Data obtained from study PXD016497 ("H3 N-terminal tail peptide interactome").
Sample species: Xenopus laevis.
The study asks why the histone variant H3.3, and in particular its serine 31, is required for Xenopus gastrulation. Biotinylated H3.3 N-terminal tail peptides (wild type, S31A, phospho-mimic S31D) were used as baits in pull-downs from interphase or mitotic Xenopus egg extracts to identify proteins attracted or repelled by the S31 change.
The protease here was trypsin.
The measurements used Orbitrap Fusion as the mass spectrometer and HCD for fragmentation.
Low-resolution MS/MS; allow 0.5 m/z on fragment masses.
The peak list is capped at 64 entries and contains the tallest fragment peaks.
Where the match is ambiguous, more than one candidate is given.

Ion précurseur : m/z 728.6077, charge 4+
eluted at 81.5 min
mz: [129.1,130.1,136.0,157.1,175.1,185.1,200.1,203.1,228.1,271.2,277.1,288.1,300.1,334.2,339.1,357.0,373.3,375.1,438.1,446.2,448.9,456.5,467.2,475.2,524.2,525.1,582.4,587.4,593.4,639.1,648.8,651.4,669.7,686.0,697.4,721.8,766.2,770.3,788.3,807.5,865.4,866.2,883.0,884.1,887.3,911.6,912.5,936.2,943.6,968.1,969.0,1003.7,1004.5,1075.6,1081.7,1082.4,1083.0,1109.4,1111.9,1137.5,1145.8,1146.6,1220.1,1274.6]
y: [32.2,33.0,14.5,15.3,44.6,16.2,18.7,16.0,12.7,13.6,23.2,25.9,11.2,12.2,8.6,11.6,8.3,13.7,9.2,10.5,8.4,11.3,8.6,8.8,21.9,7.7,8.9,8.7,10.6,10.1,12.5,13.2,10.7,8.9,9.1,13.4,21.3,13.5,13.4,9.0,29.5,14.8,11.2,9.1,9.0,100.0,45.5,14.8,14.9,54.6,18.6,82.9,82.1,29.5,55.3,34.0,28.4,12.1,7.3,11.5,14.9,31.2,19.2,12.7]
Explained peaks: 175.1 -> y1, 288.1 -> y2, 524.2 -> y4, 639.1 -> y5, 770.3 -> y6, 883.0 -> y15++, 911.6 -> y16++, 968.1 -> y17++, 1003.7 -> y18++, 1081.7 -> y20++, 1220.1 -> y22++, 203.1 -> b2, 375.1 -> b4, 157.1 -> y1-H2O, 271.2 -> y2-NH3, 185.1 -> b2-H2O, 300.1 -> b3-H2O, 357.0 -> b4-H2O, 651.4 -> b14-H2O++, 446.2 -> a5, 136.0 -> imm Y, 525.1 -> y4 iso1
Match: TTDGVFEGVAIGGDRYPASTFMDHVLR
Assignment confidence: very high
PTMs: none; Chemical formula: C128H195N35O41S; Monoisotopic mass: 2910.3970 Da; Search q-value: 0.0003; Protein match: ATP-citrate synthase (acly.L, A0A8J0TTH1); Organism: Xenopus laevis; Order not shown by the fragments: D3-G4, F6-E7, G8-V9, G13-F21, H24-V25